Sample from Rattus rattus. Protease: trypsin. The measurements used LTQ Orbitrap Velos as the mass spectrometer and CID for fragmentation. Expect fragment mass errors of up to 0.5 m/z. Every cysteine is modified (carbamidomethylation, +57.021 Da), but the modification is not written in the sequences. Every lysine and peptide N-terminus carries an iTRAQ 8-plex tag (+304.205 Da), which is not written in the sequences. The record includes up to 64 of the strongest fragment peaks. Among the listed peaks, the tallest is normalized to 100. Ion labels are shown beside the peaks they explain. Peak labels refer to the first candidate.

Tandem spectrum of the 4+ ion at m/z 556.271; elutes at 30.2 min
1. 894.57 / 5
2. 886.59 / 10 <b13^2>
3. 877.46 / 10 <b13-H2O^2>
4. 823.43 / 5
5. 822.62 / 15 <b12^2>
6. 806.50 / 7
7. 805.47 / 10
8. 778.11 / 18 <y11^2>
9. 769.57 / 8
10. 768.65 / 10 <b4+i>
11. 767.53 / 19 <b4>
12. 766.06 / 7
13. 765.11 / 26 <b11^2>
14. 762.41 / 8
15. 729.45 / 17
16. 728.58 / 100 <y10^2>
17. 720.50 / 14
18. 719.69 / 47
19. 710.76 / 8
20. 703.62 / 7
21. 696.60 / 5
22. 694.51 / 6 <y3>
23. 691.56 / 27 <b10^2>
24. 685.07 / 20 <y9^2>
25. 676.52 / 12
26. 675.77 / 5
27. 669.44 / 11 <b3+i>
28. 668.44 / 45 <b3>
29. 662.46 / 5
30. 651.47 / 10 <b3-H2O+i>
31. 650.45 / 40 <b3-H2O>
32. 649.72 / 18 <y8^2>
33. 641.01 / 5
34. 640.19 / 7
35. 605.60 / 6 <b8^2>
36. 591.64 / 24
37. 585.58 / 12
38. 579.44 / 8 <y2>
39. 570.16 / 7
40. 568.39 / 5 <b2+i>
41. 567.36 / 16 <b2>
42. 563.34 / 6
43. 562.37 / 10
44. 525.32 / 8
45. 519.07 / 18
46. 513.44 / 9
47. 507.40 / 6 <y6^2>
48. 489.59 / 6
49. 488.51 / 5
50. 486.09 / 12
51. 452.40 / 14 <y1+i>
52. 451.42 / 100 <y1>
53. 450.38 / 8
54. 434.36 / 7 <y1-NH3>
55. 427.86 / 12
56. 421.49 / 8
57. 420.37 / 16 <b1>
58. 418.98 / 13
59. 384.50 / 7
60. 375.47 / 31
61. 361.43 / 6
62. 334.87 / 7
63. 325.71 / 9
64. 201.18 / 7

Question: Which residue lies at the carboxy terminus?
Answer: Lysine, i.e. K.

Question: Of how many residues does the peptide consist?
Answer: 14 amino acid residues.

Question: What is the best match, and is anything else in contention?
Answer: {"DFTVSAM[Oxidation]HGDM[Oxidation]DQK": "99%"}

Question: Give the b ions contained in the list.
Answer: b1, b2, b3, b4, b8, b10, b11, b12 and b13.

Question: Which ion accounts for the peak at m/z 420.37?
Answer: The identity of the m/z 420.37 peak is b1: the first residue (D), charge 1+.

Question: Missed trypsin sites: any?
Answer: None were missed.